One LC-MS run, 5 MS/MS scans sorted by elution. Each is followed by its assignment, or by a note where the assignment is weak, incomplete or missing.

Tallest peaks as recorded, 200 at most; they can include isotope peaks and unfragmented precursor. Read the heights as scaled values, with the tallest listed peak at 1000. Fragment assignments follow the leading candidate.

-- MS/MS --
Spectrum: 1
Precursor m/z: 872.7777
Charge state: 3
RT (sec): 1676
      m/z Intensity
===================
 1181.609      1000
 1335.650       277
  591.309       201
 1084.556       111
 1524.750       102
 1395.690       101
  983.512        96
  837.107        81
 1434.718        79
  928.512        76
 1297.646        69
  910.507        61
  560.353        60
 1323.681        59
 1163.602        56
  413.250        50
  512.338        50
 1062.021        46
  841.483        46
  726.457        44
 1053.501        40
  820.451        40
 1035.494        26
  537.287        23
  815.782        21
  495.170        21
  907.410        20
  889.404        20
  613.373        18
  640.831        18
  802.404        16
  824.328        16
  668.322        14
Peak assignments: 820.45 [y7+], 983.51 [y8+ +Y], 1084.56 [y9+ +T], 1181.61 [y10+ +P], 591.31 [y10++], 1395.69 [y12+ +DV], 1524.75 [y13+ +E], 413.25 [b4+], 613.37 [b6+ +VT], 726.46 [b7+ +I], 841.48 [b8+ +D], 928.51 [b9+ +S], 1335.65 [b12+ +YED], 668.32 [b12++], 1434.72 [b13+ +V], 1163.60 [y10-H2O+], 910.51 [b9-H2O+], 537.29 [b10-H2O++]
Match: NAKVVTIDSYEDVPTYSEESLKK via the M+1 peak
P(correct): 99%
Cleavages seen: 12 of 22
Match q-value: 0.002

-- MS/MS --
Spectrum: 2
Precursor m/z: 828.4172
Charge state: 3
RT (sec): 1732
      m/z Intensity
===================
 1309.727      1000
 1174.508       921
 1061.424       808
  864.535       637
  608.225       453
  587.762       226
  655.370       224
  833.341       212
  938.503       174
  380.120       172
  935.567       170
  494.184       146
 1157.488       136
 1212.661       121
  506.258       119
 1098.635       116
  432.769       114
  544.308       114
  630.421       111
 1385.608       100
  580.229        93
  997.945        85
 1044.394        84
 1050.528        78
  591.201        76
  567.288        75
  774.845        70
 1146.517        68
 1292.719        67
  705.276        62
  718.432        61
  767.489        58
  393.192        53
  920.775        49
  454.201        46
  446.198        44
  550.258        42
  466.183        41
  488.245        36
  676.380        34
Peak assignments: 630.42 [y6+], 767.49 [y7+ +H], 864.54 [y8+ +P], 432.77 [y8++], 935.57 [y9+ +A], 1098.64 [y10+ +Y], 1212.66 [y11+ +N], 1309.73 [y12+ +P], 655.37 [y12++], 938.50 [y18++], 494.18 [b4+], 608.23 [b5+ +N], 705.28 [b6+ +P], 833.34 [b7+ +Q], 1061.42 [b10+ +GGN], 1174.51 [b11+ +L], 587.76 [b11++], 1385.61 [b13+ +PN], 774.85 [b14++ +Y], 1292.72 [y12-NH3+], 591.20 [b5-NH3+], 1044.39 [b10-NH3+], 1157.49 [b11-NH3+], 997.95 [b19-NH3++], 580.23 [a5+], 1146.52 [a11+], 393.19 [internal APHS], 567.29 [internal PQGGNL]
Match: C[Carbamidomethyl]VHN[Ammonia-loss]NPQGGNLPNYAPHSAIVLK
P(correct): 60%
Close rivals: C[Carbamidomethyl]VHNN[Ammonia-loss]PQGGNLPNYAPHSAIVLK 10%

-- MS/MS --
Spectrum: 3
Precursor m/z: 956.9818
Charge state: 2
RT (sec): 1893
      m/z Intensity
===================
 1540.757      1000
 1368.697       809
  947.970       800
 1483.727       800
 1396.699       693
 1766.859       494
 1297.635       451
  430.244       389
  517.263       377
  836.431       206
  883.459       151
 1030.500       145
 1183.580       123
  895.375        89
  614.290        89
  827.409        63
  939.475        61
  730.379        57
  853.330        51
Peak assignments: 517.26 [y5+], 730.38 [y7+ +NV], 1030.50 [y9+ +WN], 836.43 [y15++], 614.29 [b6+], 883.46 [b8+ +IR], 1183.58 [b10+ +WN], 1297.64 [b11+ +N], 1396.70 [b12+ +V], 1483.73 [b13+ +S], 1540.76 [b14+ +G], 1766.86 [b16+ +PE], 827.41 [y15-H2O++], 947.97 [p-H2O++]
Match: [Formyl]-NVSGEVIRWNNVSGPEK
P(correct): 80%

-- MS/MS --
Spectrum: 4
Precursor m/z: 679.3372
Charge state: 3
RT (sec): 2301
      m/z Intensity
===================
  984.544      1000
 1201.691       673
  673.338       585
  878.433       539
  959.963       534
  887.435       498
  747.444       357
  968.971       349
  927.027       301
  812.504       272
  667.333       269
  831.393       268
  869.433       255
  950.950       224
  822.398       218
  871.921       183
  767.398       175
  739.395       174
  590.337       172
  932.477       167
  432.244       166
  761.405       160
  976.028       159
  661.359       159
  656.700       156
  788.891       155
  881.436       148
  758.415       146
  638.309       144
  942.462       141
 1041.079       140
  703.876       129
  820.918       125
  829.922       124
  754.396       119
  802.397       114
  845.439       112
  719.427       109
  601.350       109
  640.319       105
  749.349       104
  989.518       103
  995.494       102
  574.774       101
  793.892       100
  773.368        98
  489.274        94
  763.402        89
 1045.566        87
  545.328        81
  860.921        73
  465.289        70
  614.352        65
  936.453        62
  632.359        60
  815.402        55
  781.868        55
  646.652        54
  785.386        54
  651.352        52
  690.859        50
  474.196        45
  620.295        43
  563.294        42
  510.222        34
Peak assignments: 432.24 [y4+], 545.33 [y5+ +L], 632.36 [y6+ +S], 761.41 [y7+ +E], 829.92 [y14++], 887.44 [y15++ +D], 968.97 [y16++ +Y], 638.31 [b10++], 831.39 [b14++], 614.35 [y6-H2O+], 989.52 [y9-H2O+], 820.92 [y14-H2O++], 878.43 [y15-H2O++], 959.96 [y16-H2O++], 822.40 [b14-H2O++], 871.92 [b15-H2O++], 936.45 [b16-H2O++], 673.34 [p-H2O+++]
Match: VYDDEVRKFVESLGVEK with an aluminium ion in place of three protons (+23.958 Da) (unlocalised)
P(correct): 90%

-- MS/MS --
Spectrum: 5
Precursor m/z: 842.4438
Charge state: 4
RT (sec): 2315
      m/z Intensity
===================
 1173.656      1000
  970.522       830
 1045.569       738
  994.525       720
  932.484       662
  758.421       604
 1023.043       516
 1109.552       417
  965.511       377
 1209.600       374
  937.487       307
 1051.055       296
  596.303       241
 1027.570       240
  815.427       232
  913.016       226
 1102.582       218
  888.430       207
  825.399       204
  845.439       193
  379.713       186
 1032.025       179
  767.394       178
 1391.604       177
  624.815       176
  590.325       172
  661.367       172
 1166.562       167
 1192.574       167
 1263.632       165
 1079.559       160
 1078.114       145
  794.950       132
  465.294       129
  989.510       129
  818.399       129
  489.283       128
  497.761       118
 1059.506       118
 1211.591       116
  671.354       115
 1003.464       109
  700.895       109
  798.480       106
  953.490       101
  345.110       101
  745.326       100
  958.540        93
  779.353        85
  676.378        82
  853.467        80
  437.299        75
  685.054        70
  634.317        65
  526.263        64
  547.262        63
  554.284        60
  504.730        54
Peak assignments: 489.28 [y4+], 590.33 [y5+ +T], 661.37 [y6+ +A], 758.42 [y7+ +P], 379.71 [y7++], 845.44 [y8+ +S], 932.48 [y9+ +S], 1045.57 [y10+ +L], 1173.66 [y11+ +K], 965.51 [y17++], 1023.04 [y18++ +D], 1079.56 [y19++ +L], 676.38 [b6+], 937.49 [b8+ +FN], 994.53 [b9+ +G], 497.76 [b9++], 1209.60 [b11+ +NT], 1027.57 [y10-H2O+], 1263.63 [y23-H2O++], 1192.57 [b11-NH3+], 596.30 [b11-H2O++], 767.39 [b14-H2O++], 825.40 [b15-NH3++], 1032.03 [b18-H2O++]
Match: IITHPNFNGNTLDNDIM[Carbamidomethyl]LIKLSSPATLNSR
P(correct): 15%
Close rivals: IITHPNFNGNTLDND[Carbamidomethyl]IMLIKLSSPATLNSR 10%; IITHPNFNGNTLD[Carbamidomethyl]NDIMLIKLSSPATLNSR 10%

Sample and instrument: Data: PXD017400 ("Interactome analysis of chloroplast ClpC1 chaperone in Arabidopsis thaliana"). The sample originates from Arabidopsis thaliana. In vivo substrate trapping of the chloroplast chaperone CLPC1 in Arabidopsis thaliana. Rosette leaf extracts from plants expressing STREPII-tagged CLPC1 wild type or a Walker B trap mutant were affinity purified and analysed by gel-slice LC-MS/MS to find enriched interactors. Sample conditions: material: rosette leaf, StrepTactin affinity eluate. The sample was digested using trypsin. Run on Q Exactive.